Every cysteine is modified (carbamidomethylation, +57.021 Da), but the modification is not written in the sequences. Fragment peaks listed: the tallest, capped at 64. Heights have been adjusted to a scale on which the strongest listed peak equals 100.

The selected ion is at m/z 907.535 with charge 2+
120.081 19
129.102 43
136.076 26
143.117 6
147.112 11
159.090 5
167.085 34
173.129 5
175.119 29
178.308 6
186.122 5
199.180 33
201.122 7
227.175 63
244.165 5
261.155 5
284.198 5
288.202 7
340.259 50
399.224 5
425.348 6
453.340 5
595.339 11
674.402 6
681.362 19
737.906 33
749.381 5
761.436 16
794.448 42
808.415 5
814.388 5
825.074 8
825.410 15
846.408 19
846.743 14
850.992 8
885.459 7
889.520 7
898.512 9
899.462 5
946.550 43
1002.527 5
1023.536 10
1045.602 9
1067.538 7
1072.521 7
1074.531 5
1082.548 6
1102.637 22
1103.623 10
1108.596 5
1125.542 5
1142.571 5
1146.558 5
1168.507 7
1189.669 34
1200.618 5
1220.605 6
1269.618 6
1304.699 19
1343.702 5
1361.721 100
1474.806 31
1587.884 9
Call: LLLIGDSGVGKSCLLLR (confidence 0.99)
Calculated monoisotopic mass: 1813.0495 Da
Intensity explained: 62%
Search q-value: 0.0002
Precursor neutral mass: 1813.055 Da
Order not shown by the fragments: G8-V9, C13-L15
Peak identities: y13 = 1361.72, b2 = 227.18, b3 = 340.26, y8 = 946.55, y15^2+ = 794.45, y11 = 1189.67, y14^2+ = 737.91, a2 = 199.18, y14 = 1474.81, y1 = 175.12, y10 = 1102.64, y13^2+ = 681.36, y12 = 1304.70, y6 = 761.44, y11^2+ = 595.34, y15 = 1587.88, y16^2+ = 850.99, y7 = 889.52, y2 = 288.20, y5 = 674.40, a4 = 425.35, y13-H2O = 1343.70, internal LIGD = 399.22, b4 = 453.34, internal GK = 186.12, internal LIG = 284.20

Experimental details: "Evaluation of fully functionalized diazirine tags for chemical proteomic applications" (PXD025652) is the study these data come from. The sample was obtained from Homo sapiens. Proteins were subjected to digestion with trypsin. These are HCD spectra acquired on Orbitrap Fusion Lumos.